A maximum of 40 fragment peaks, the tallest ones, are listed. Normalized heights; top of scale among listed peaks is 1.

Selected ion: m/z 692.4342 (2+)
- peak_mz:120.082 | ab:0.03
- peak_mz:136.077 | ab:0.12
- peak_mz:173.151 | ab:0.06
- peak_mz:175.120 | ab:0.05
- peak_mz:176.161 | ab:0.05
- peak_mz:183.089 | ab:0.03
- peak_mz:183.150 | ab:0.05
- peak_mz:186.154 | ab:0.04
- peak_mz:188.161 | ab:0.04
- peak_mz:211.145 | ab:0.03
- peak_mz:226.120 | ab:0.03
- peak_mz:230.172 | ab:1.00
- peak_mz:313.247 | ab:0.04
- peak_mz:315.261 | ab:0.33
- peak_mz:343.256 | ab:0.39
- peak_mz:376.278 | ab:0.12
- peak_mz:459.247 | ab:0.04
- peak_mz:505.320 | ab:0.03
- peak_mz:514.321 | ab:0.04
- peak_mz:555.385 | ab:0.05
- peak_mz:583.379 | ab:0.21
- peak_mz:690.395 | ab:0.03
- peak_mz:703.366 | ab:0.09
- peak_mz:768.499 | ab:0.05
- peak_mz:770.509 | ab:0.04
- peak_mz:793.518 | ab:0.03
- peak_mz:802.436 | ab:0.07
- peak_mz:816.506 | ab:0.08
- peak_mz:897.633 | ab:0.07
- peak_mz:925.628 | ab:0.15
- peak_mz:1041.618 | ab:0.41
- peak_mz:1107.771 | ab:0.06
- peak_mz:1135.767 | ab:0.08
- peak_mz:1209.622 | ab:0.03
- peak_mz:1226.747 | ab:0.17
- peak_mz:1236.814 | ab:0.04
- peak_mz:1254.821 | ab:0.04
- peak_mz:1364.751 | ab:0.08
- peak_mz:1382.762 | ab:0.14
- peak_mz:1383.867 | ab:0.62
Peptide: [+229.1629]-LPQK[+229.1629]PLTE (confidence 99%)
Modifications: a TMT 6/10/11-plex tag on the N-terminus and a TMT 6/10/11-plex tag on K4
Chemical formula: C58[13C]8H112N12[15N]2O17
Mass error: -0.0 ppm
Intensity explained: 69%
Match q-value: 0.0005
Source protein: Uncharacterized protein (H16_B1354, Q0K1I1)
Species: Cupriavidus necator
Precursor neutral mass: 1382.854 Da
Residues whose order the peaks leave open: P2-Q3, P5-L6
What each peak is:
  459.247 y4
  816.506 y5
  1041.618 y7
  343.256 b1
  925.628 b4
  1135.767 b6
  1236.814 b7
  315.261 a1
  897.633 a4
  1107.771 a6
  1383.867 prec
  583.379 int PQK[+229.1629]
  793.518 int PQK[+229.1629]PL
  230.172 cleaved tag

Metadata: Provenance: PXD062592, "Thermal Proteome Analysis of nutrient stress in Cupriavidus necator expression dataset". Sample from Cupriavidus necator H16. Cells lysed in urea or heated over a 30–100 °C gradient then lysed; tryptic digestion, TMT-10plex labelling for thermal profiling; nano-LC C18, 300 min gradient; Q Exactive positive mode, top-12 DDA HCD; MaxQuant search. Experimental condition: strain: H16; material: cells. The proteins were cleaved with trypsin. The instrument used was Q Exactive. Note that fragments of known charge are reported as if singly charged.